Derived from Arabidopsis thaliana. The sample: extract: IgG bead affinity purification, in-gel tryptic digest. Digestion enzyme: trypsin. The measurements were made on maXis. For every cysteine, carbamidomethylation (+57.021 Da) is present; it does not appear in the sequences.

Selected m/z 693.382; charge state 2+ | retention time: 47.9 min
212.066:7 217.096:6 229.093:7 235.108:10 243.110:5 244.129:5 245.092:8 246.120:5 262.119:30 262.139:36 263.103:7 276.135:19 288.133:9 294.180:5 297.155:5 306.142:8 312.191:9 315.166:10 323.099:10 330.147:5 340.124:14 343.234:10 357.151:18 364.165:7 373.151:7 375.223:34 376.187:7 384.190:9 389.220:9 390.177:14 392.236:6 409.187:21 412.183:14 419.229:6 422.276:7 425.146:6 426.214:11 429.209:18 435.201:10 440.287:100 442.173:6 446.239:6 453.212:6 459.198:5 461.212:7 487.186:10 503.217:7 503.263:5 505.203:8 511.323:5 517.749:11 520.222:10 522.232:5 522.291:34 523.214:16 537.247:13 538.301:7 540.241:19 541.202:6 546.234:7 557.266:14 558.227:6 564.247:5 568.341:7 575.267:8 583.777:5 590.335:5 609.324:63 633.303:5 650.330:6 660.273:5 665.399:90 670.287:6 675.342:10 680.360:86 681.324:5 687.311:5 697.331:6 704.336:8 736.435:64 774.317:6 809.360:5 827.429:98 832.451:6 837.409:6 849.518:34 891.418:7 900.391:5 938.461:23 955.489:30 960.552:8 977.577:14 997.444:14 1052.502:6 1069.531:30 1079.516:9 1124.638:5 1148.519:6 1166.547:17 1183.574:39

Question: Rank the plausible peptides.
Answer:
  FNFQIAPGAPPVK (0.99)

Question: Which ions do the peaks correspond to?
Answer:
b2-NH3 245.092
b2 262.119
int(PPV) 294.180
int(APGA) 297.155
y3 343.234
int(FQI) 389.220
int(NFQ) 390.177
b3 409.187
y4-H2O 422.276
y4 440.287
int(NFQI) 503.263
y5 511.323
b4-NH3 520.222
b4 537.247
y6 568.341
b5-NH3 633.303
b5 650.330
y7 665.399
b6-NH3 704.336
y8 736.435
y9 849.518
y10-NH3 960.552
y10 977.577
y11 1124.638
Apparently also in the isolation window: SLNNQFASFIDK, 2+, precursor 692.35. Ions: y2 262.139, b3 315.166, y3 375.223, b4 429.209, y4 522.291, b5 557.266, y5 609.324, y6 680.360, y7 827.429, y8 955.489, y9 1069.531, y10 1183.574